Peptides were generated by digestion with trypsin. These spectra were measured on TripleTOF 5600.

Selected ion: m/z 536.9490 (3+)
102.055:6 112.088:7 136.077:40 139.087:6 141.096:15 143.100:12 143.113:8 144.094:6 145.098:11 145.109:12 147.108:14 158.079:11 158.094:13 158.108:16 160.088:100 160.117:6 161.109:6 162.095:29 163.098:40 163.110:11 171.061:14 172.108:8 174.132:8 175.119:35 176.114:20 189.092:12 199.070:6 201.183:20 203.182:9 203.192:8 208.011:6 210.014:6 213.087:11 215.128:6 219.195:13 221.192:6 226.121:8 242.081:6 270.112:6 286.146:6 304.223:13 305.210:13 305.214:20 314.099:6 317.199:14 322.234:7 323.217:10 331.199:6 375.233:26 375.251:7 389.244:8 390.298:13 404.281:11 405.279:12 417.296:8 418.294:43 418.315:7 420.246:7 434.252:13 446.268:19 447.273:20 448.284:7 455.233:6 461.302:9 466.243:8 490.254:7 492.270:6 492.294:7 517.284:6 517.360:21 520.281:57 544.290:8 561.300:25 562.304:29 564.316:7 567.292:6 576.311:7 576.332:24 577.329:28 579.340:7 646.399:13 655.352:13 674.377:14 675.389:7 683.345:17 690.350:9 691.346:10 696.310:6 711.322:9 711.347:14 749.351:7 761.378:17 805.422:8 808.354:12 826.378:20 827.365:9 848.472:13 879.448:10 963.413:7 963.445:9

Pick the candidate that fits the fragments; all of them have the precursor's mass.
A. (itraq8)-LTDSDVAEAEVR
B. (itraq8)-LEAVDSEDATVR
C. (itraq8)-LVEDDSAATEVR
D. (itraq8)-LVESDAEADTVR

Choose D, (itraq8)-LVESDAEADTVR. The number of matched b and y ions is 2 for A, 6 for B, 5 for C and 11 for D.

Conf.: secure, 99%
Fragment annotation: 175.119 is y1+, 375.233 is y3+, 490.254 is y4+, 561.300 is y5+, 690.350 is y6+, 761.378 is y7+, 963.445 is y9+, 418.294 is b1+, 517.360 is b2+, 646.399 is b3+, 848.472 is b5+, 158.094 is y1-NH3+, 390.298 is a1+, 102.055 is imm(E), 112.088 is imm(R-NH3), 305.214 is whole tag